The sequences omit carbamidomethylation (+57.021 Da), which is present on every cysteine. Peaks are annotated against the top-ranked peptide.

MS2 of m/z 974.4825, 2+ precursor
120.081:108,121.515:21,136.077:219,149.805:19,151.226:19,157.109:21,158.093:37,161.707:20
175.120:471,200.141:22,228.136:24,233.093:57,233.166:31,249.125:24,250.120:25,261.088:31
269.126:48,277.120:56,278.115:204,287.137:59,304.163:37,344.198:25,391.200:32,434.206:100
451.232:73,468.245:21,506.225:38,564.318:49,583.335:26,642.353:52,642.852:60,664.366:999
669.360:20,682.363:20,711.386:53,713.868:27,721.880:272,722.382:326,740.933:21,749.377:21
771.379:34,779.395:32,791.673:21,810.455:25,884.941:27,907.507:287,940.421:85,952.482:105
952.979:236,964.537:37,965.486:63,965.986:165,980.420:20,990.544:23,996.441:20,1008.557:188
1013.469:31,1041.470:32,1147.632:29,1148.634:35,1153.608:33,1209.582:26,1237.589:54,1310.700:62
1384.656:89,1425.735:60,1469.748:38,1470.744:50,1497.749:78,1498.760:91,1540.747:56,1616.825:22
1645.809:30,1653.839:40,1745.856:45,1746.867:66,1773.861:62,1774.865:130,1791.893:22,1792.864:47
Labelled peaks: 175.120: y_1; 304.163: y_2; 451.232: y_3; 564.318: y_4; 711.386: y_5; 810.455: y_6; 907.507: y_7; 1008.557: y_8; 664.366: y_10(2+); 721.880: y_11(2+); 779.395: y_12(2+); 278.115: b_2; 391.200: b_3; 506.225: b_4; 940.421: b_7; 1041.470: b_8; 1237.589: b_10; 1384.656: b_11; 1497.749: b_12; 749.377: b_12(2+); 1773.861: b_14; 157.109: y_1-18; 158.093: y_1-17; 287.137: y_2-17; 434.206: y_3-17; 990.544: y_8-18; 1147.632: y_9-17; 1310.700: y_10-17; 1425.735: y_11-17; 1540.747: y_12-17; 1653.839: y_13-17; 261.088: b_2-17; 250.120: a_2; 1013.469: a_8; 1469.748: a_12; 1745.856: a_14; 965.486: prec-18(2+); 200.141: internal NL-28; 228.136: internal NL; 249.125: internal FE-28; 277.120: internal FE; 344.198: internal PVF; 120.081: immonium F; 136.077: immonium Y; 722.382: y_11(2+) iso1; 1148.634: y_9-17 iso1; 1470.744: a_12 iso1; 1498.760: b_12 iso1; 1746.867: a_14 iso1; 1774.865: b_14 iso1
Candidate: YNLDDYRTPVFIFER
Est. probability: 99%
Alternative assignments: none in contention
Modifications: none
Monoisotopic mass: 1946.9527 Da
Share of listed intensity explained: 80%
Backbone bonds with an ion: 12 of 14
Neutral mass: 1946.950 Da
Order taken from the database: Y1-N2, Y6-R7

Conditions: Enzyme used for proteolysis: trypsin. Setup: Orbitrap Exploris 480, HCD.